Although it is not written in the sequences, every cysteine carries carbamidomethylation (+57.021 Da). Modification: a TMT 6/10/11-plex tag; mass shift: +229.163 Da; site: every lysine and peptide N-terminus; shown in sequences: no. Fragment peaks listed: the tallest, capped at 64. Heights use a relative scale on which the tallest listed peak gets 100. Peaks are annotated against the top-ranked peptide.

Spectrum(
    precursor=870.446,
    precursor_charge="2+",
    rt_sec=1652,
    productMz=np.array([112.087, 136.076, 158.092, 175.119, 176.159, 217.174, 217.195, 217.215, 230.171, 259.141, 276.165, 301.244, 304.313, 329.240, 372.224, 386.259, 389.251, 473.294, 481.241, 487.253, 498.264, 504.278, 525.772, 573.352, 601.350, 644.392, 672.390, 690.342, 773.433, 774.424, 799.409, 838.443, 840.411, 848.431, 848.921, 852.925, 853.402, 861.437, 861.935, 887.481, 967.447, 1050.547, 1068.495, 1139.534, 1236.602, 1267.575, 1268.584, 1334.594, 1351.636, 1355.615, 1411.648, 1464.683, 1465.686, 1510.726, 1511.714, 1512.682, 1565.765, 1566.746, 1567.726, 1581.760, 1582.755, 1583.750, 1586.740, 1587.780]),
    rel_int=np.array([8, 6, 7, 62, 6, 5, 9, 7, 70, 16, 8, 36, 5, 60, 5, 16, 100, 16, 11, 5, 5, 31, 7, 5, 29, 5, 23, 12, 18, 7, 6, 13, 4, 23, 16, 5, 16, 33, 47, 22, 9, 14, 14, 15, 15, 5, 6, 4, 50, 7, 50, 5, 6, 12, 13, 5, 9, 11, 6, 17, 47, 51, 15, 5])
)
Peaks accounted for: 175.119 (y1), 276.165 (y2), 389.251 (y3), 504.278 (y4), 690.342 (y6), 853.402 (y7), 967.447 (y8), 1068.495 (y9), 1139.534 (y10), 1267.575 (y11), 1411.648 (y13), 329.240 (b1), 386.259 (b2), 473.294 (b3), 601.350 (b4), 672.390 (b5), 773.433 (b6), 887.481 (b7), 1050.547 (b8), 1236.602 (b10), 1351.636 (b11), 1565.765 (b13), 158.092 (y1-NH3), 259.141 (y2-NH3), 372.224 (y3-NH3), 487.253 (y4-NH3), 1334.594 (b11-NH3), 301.244 (a1), 573.352 (a4), 644.392 (a5), 861.437 (parent-H2O^2), 861.935 (parent-NH3^2), 112.087 (imm(R-NH3)), 136.076 (imm(Y)), 230.171 (intact tag), 1268.584 (y11+i)
First choice: VGSQATNYGEDLTR
Match confidence: 99%
Modifications: only the fixed ones; Calculated monoisotopic mass: 1738.8689 Da; Intensity explained: 72%; Cleavages seen: 12 of 13; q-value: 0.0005; Termini: one end was not made by the enzyme; Order not fixed by the main ion series: G9-E10

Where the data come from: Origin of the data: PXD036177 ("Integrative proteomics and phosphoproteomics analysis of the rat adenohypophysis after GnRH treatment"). In terms of species, the sample is from Rattus norvegicus. The sample: material: adenohypophysis; multiplexed conditions: negative control and GnRH (gonadorelin) treated. Proteins were cut into peptides with trypsin. Mass spectrometer: Q Exactive HF. Fragmentation method: HCD.